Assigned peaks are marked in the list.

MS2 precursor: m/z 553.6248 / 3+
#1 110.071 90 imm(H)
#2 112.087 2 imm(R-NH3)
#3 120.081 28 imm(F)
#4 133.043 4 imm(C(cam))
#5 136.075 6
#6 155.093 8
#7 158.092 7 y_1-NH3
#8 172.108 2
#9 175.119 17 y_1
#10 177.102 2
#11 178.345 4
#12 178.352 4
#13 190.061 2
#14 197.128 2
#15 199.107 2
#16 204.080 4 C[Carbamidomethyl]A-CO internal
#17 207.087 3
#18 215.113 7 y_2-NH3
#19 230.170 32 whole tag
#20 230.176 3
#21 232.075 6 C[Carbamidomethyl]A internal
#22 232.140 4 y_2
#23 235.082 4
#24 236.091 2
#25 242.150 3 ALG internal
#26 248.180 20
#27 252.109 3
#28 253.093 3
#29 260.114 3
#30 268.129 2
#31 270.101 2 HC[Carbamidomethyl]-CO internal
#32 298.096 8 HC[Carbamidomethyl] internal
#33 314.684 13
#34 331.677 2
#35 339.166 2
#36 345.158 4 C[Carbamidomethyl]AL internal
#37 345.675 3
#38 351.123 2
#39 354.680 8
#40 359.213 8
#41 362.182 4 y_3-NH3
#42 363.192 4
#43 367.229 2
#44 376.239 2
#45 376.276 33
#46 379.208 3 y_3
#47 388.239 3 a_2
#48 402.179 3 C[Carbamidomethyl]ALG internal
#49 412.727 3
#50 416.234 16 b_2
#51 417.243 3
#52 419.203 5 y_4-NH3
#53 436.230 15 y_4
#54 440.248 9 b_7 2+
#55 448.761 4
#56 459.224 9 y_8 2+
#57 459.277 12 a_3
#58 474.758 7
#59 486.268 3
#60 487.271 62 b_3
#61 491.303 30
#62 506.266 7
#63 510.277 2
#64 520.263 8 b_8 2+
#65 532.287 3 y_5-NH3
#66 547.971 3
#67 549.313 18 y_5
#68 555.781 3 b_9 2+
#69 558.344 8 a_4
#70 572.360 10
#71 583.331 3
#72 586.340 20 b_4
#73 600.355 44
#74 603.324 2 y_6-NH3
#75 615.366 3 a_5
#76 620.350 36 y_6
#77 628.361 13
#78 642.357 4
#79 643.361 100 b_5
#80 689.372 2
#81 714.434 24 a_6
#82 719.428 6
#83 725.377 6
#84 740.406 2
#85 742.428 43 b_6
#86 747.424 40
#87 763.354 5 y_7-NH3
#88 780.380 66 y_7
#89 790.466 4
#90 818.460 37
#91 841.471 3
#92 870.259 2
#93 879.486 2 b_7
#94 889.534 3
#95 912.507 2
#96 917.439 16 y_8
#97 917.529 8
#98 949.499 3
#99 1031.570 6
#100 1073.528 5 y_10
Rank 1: [TMT6plex]-GEAVGVHC[Carbamidomethyl]ALGFGR
ID confidence: high
Alternative assignments: n/a
PTMs: a TMT 6/10/11-plex tag on the N-terminus and carbamidomethylation on C8
Monoisotopic mass: 1657.8561 Da
Precursor mass error: -2.2 ppm
Matched intensity: 64%
Bond coverage: 12 of 13
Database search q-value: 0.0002
Neutral mass: 1657.853 Da
Residues the ladder does not order: G1-E2
Another precursor seems to contribute: [TMT6plex]-EQLFAVNHDK[TMT6plex]/3 at m/z 553.65, with y_1 376.276, y_2 491.303, b_3 600.355, y_3 628.361, b_4 747.424, b_5 818.460, y_5 841.471, y_6 912.507, b_6 917.529, b_7 1031.570

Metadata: The study's record names Homo sapiens and Mus musculus. Sample conditions: material: patient-derived xenograft tumor; clinical group: ER-positive breast cancer; fraction: 04. enzyme=trypsin. Note that the data were acquired on LTQ Orbitrap with HCD fragmentation.